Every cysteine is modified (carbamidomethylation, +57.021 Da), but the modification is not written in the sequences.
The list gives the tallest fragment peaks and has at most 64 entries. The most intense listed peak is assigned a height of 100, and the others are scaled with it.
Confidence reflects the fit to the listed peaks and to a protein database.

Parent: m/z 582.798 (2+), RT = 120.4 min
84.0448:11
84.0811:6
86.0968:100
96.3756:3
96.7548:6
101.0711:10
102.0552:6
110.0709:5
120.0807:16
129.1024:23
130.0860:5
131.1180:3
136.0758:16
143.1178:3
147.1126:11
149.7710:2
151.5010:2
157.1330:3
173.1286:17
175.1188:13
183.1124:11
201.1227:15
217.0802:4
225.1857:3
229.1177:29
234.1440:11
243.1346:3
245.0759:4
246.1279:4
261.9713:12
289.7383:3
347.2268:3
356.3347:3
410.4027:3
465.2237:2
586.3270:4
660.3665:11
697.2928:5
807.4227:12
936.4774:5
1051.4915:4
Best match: IDEFGQQLSK - firm
Mods: none; Calculated mass: 1163.5823 Da; Share of listed intensity explained: 67%; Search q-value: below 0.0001; Protein match: Calcium-transporting ATPase (TRIADDRAFT_28963, B3S4L8); Observed mass: 1163.581 Da; Order taken from the database: E3-F4, G5-Q7
Explained peaks: imm. L/I (86.0968), b2+ (229.1177), y1-H2O+ (129.1024), imm. F (120.0807), a2+ (201.1227), y6+ (660.3665), y1+ (147.1126), imm. E-H2O (84.0448), y2+ (234.1440), imm. Q (101.0711), imm. K-NH3 (84.0811), imm. E (102.0552), y8+ (936.4774), y1-NH3+ (130.0860), y9+ (1051.4915), internal-DE-CO (217.0802), internal-DE (245.0759), y3+ (347.2268)

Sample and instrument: The sample derives from Trichoplax sp. H2. The sample: material: whole animals. Digested with trypsin. Fragmentation by HCD; spectra measured on Q Exactive.